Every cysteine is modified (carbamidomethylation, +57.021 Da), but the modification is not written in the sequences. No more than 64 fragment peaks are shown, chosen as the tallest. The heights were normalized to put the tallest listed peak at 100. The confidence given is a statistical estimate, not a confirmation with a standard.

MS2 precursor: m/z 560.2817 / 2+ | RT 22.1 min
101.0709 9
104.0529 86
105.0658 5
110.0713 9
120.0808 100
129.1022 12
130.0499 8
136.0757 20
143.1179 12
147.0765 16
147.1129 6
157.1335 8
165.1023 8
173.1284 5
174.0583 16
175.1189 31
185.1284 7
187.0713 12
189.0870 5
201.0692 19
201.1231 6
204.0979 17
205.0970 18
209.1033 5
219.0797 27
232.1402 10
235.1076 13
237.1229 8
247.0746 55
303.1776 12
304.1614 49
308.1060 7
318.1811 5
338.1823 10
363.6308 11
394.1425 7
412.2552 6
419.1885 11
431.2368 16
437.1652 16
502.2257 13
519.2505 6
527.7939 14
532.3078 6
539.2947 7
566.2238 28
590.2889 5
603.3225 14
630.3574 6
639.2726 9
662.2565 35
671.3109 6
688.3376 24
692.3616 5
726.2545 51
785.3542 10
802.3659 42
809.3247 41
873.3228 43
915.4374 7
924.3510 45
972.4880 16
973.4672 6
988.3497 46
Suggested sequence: FGLNQEQAGR - 0.99
PTMs: none
Monoisotopic mass: 1118.5469 Da
Precursor mass error: +1.8 ppm
Explained intensity: 22%
Bond coverage: 8 of 9
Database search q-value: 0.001
Measured neutral mass: 1118.549 Da
Order taken from the database: Q5-E6
Peak labels: imm. F = 120.0808 | y1 = 175.1189 | y6 = 688.3376 | b2 = 205.0970 | y9 = 972.4880 | y4 = 431.2368 | y3 = 303.1776 | y2 = 232.1402 | y7-NH3 = 785.3542 | imm. Q = 101.0709 | b6-H2O = 671.3109 | b3 = 318.1811
Likely also present: MDFCM[Oxidation]DER, 2+, precursor 560.20. Ions: b2 = 247.0746 | y2 = 304.1614 | b3 = 394.1425 | y3 = 419.1885 | y4 = 566.2238 | y5 = 726.2545 | y6 = 873.3228 | y7 = 988.3497

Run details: Digested with trypsin. Spectra from Orbitrap Exploris 480, fragmentation method HCD.